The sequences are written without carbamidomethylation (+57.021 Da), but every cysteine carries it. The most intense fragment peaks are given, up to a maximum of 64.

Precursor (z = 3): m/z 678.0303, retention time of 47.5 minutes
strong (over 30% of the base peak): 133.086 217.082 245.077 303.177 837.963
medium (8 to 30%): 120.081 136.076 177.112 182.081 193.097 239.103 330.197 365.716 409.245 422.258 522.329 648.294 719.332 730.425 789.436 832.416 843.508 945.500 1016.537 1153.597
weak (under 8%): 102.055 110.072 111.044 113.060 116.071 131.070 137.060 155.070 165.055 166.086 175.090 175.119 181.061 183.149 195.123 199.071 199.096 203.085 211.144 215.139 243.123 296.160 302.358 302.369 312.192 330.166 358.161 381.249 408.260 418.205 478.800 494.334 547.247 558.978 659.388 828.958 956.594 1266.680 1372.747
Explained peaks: y1 +R at 175.119 | y2 +Q at 303.177 | y3 +D at 418.205 | y4 +E at 547.247 | y5 +T at 648.294 | y6 +A at 719.332 | y7 +I at 832.416 | y8 +L at 945.500 | y10 +HA at 1153.597 | y11 +I at 1266.680 | y14++ +PTL at 789.436 | y15++ +P at 837.963 | y15+++ at 558.978 | b2 +DE at 245.077 | b3 +I at 358.161 | b9 at 1016.537 | y15-H2O++ at 828.958 | a2 at 217.082 | a3 at 330.166 | int. IP-CO at 183.149 | int. IP at 211.144 | int. TL at 215.139 | int. PPT at 296.160 | int. PTL at 312.192 | int. IPPT at 409.245 | int. PPTLI at 522.329 | int. PPTLIH at 659.388 | immonium E at 102.055 | immonium H at 110.072
Rank 1: DEIPPTLIHALIATEDQR
Estimated confidence: confident
Calculated monoisotopic mass: 2031.0637 Da; Mass error: +2.7 ppm; Matched intensity: 63%; Bond coverage: 14 of 17; Precursor neutral mass: 2031.069 Da

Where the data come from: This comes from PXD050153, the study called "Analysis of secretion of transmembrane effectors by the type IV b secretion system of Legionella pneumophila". The sample is from Legionella pneumophila. The sample was digested using trypsin. Spectra from Q Exactive, fragmentation method HCD.